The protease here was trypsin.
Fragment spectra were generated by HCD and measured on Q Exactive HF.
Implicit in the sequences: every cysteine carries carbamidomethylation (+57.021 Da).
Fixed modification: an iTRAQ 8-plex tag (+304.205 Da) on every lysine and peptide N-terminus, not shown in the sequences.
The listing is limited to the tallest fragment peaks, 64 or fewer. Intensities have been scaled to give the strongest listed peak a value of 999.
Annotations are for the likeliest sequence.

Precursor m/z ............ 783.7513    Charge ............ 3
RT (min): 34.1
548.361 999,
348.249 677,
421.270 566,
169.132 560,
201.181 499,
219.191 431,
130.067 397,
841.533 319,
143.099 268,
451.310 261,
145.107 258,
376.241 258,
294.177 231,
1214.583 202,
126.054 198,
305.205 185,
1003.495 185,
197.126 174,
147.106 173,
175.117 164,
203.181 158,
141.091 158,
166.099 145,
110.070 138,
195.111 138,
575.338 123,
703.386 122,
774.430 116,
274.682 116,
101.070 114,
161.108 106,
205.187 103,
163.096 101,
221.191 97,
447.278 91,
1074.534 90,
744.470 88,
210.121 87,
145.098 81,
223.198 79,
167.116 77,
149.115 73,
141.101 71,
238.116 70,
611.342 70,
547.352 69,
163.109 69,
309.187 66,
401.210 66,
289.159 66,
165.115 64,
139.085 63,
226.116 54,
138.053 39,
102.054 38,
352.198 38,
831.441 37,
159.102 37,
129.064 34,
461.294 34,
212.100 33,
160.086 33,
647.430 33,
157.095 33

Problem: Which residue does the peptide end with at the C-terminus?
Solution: Lysine, written K.

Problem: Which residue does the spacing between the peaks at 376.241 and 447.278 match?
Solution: Taking the difference yields 71.037, in agreement with alanine (A), residue mass 71.037.

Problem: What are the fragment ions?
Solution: y1 (451.310) | y2 (548.361) | y2++ (274.682) | y3 (647.430) | y5 (841.533) | y5++ (421.270) | b1 (376.241) | b2 (447.278) | b3 (575.338) | b5 (774.430) | b8 (1003.495) | b9 (1074.534) | b11-H3PO4 (1214.583) | a1 (348.249) | internal PVP (294.177) | imm(Q) (101.070) | whole tag (305.205)

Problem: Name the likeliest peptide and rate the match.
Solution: AAQQAGGDAGT[Phospho]PVPPVPK
Est. probability: 0.99